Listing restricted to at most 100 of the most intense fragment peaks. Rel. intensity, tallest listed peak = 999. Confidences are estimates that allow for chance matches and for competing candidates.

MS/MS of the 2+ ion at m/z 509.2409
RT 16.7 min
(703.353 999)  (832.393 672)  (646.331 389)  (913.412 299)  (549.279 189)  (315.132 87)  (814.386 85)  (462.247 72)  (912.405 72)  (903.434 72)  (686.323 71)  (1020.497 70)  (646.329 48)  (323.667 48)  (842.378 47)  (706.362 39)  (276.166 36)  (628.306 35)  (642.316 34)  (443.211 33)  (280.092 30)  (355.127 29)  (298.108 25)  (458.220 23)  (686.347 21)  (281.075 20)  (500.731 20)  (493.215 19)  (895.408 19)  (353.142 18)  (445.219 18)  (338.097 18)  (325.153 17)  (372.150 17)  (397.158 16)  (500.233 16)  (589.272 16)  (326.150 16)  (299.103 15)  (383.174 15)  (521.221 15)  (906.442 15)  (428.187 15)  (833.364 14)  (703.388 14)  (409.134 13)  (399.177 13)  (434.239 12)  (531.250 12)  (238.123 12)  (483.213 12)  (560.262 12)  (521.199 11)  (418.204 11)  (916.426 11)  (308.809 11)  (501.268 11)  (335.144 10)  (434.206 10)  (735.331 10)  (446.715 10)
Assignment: NAEGPSWTR
Certainty: 99%
Bond coverage: 7 of 8; Species: Brucella abortus; Precursor neutral mass: 1016.467 Da; Stretches of unproven order: T8-R9
Annotated peaks: y2 276.166; b3-17 298.108; b3 315.132; y5^2 323.667; b4-17 355.127; b4 372.150; y8-18^2 443.211; y3-17 445.219; y3 462.247; prec-18^2 500.233; prec-17^2 500.731; y4 549.279; y5 646.331; y6-17 686.323; y6 703.353; y7-18 814.386; y7 832.393; y8 903.434

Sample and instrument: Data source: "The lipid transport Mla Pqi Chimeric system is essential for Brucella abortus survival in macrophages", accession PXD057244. Sample: Brucella abortus. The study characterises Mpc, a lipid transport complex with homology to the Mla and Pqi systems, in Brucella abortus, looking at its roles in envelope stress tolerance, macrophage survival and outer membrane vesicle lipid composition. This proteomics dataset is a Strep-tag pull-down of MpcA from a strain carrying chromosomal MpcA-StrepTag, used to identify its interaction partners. Recorded for this sample: material: cell lysate; extract: Strep-tag affinity pull-down of MpcA (MagStrep XT beads). The peptides come from proteins digested with trypsin. Spectra were acquired on timsTOF Pro.